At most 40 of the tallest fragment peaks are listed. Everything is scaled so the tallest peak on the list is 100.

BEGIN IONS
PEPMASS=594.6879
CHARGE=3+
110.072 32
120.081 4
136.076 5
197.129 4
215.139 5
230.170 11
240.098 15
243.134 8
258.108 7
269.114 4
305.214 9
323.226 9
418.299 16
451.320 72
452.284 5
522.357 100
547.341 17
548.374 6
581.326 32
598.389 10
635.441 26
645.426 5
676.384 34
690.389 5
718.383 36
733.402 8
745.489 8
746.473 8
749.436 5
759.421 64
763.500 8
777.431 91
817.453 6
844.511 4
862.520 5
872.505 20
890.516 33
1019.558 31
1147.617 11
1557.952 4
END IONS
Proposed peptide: [TMTpro]-LEETLEQLAK[TMTpro]
How sure: tentative
Close rivals: [TMTpro]-LEETIEQLAK[TMTpro], tentative
The I/L forms fit the peaks equally well.
Observed mass: 1781.042 Da
Labelled peaks for the leading candidate: 197.129 [internal TL-H2O]; 215.139 [internal TL]; 240.098 [internal EQ-H2O]; 243.134 [internal LE]; 258.108 [internal EQ]; 305.214 [tag ion]; 418.299 [b(1)]; 451.320 [y(1)]; 522.357 [y(2)]; 547.341 [b(2)]; 635.441 [y(3)]; 676.384 [b(3)]; 745.489 [y(4)-H2O]; 746.473 [y(4)-NH3]; 749.436 [a(4)]; 759.421 [b(4)-H2O]; 763.500 [y(4)]; 777.431 [b(4)]; 862.520 [a(5)]; 872.505 [b(5)-H2O]; 890.516 [b(5)]; 1019.558 [b(6)]; 1147.617 [b(7)]

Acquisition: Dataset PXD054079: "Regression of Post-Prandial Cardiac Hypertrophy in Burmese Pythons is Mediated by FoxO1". Sample from Python bivittatus. Sample details: material: heart ventricle tissue; mixed: pooled feeding timepoints (TMT multiplex). Digestion of the proteins employed trypsin. Spectra from Q Exactive HF-X. Where isotope peaks gave a fragment's charge, it was converted to its singly charged m/z.